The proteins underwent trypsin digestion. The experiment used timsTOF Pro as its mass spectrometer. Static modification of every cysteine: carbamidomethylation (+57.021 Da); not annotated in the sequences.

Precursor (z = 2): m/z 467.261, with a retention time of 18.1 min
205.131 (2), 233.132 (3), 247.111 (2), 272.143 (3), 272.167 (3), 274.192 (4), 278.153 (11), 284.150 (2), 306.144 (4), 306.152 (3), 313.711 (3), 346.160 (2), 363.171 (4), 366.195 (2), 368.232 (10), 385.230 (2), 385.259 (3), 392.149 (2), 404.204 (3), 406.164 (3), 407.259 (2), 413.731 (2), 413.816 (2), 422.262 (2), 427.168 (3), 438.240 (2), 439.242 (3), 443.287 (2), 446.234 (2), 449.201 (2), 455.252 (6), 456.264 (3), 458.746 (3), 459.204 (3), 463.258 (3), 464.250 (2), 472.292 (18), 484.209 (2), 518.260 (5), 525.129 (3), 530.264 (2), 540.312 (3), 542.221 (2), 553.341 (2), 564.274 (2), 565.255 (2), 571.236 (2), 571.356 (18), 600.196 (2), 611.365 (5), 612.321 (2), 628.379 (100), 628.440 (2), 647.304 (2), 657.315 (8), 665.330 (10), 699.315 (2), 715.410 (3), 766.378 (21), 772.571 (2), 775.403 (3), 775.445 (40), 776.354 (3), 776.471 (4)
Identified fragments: 272.167 (y2 +PR); 385.259 (y3 +L); 628.379 (y5 +KD); 715.410 (y6 +S); 306.144 (b3 +AFS); 368.232 (y3-NH3); 278.153 (a3); 458.746 (p-NH3++)
Putative peptide: AFSKDLPR (0.60)
Measured neutral mass: 932.507 Da